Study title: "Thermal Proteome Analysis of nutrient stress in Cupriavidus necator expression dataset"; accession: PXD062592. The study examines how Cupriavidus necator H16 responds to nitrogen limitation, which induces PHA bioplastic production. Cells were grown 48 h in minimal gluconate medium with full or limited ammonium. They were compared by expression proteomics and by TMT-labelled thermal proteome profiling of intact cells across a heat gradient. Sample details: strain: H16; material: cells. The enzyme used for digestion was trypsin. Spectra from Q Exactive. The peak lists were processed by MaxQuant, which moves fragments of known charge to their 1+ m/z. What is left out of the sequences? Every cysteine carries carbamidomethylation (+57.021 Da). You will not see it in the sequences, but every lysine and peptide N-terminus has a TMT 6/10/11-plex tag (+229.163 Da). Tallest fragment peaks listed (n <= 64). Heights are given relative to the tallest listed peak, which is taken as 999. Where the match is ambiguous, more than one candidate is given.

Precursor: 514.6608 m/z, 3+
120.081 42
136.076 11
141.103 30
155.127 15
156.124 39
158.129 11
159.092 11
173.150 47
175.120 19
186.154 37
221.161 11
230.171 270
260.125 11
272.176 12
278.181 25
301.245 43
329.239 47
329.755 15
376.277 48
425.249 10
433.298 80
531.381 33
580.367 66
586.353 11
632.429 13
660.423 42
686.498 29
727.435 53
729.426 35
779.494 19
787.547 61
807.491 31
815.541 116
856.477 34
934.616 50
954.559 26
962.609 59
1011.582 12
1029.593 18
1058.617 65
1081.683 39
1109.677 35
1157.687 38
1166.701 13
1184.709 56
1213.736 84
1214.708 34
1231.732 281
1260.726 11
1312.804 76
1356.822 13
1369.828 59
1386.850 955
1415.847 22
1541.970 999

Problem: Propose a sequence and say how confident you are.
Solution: VKEFFGK
Confidence: high, 99%

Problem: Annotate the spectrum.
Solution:
* 120.081 = imm(F)
* 230.171 = cleaved tag
* 301.245 = a1
* 329.239 = b1
* 376.277 = y1
* 433.298 = y2
* 580.367 = y3
* 686.498 = b2
* 727.435 = y4
* 787.547 = a3
* 815.541 = b3
* 856.477 = y5
* 934.616 = a4
* 962.609 = b4
* 1081.683 = a5
* 1109.677 = b5
* 1166.701 = b6
* 1213.736 = y6
* 1541.970 = parent